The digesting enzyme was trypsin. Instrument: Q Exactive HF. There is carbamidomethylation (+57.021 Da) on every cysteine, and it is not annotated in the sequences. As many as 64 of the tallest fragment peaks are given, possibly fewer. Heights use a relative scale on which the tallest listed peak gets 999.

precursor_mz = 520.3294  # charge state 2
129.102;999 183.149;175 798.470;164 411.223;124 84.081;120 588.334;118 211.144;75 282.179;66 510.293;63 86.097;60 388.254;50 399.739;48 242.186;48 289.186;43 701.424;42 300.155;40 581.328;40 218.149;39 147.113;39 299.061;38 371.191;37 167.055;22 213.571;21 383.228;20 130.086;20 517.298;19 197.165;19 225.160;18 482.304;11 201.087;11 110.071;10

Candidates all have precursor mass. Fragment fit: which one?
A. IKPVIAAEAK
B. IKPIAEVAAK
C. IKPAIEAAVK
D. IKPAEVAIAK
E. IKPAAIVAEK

B, peptide IKPIAEVAAK. Matched ions (b and y): 6 for A, 10 for B, 7 for C, 6 for D and 5 for E.

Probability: 0.99
Identified fragments: imm(K-NH3) (84.081); imm(L/I) (86.097); y1-H2O (129.102); y1-NH3 (130.086); y1 (147.113); y2 (218.149); b2-NH3 (225.160); b2 (242.186); internal PIA (282.179); y3 (289.186); internal AEV (300.155); internal AEVA (371.191); y4 (388.254); y8++ (399.739); internal PIAE (411.223); internal PIAEV (510.293); y5 (517.298); internal PIAEVA (581.328); y6 (588.334); y7 (701.424); y8 (798.470)